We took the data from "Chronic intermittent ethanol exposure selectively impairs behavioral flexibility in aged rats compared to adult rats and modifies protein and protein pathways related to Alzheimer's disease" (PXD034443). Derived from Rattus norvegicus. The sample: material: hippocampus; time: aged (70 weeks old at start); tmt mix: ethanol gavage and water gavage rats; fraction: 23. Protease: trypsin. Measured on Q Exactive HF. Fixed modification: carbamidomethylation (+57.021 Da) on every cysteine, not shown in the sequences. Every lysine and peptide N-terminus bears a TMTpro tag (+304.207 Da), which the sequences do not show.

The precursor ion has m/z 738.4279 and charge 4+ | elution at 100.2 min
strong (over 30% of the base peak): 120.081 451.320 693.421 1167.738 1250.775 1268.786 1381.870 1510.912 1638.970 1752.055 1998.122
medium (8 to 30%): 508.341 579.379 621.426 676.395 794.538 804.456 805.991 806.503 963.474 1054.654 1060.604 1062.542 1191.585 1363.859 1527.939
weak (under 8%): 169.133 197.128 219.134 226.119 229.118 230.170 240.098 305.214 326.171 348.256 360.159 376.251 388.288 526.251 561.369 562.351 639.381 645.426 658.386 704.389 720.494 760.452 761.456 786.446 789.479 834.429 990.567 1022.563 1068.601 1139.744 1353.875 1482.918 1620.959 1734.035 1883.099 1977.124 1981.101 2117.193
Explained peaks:
451.320  y1
579.379  y2
693.421  y3
806.503  y4
1068.601  y6
794.538  b2
1054.654  b4
1167.738  b5
1268.786  b6
1381.870  b7
1510.912  b8
1638.970  b9
1752.055  b10
1883.099  b11
1998.122  b12
561.369  y2-H2O
562.351  y2-NH3
676.395  y3-NH3
789.479  y4-NH3
1250.775  b6-H2O
1363.859  b7-H2O
1620.959  b9-H2O
1734.035  b10-H2O
1981.101  b12-NH3
990.567  b12-H2O++
1139.744  a5
1353.875  a7
1482.918  a8
360.159  int(LMD)
120.081  F immonium
305.214  cleaved tag
Top hit: GKPYLTLEQLMDFINQK - very high
Modifications: only the fixed ones | Error: +0.2 ppm | Backbone bonds with an ion: 14 of 16 | Protein match: 1-phosphatidylinositol 4,5-bisphosphate phosphodiesterase beta-3 (Plcb3, Q99JE6) | Species: Rattus norvegicus | Order not shown by the fragments: G1-K2, P3-Y4